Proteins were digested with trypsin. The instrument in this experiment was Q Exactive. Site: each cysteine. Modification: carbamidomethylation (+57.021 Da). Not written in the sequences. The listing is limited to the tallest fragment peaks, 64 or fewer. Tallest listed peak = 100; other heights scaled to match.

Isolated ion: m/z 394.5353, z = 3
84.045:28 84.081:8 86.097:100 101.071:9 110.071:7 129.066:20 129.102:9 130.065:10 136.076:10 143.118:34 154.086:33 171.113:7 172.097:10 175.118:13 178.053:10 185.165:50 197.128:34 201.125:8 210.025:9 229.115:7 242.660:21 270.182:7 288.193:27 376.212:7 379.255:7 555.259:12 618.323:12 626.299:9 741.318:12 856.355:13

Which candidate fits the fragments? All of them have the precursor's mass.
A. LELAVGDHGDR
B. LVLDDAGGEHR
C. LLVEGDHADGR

The answer is B, LVLDDAGGEHR.

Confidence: 99%
Identified fragments:
m/z 84.045: imm(E-H2O)
m/z 86.097: imm(L/I)
m/z 110.071: imm(H)
m/z 175.118: y1
m/z 185.165: a2
m/z 555.259: y5
m/z 626.299: y6
m/z 741.318: y7
m/z 856.355: y8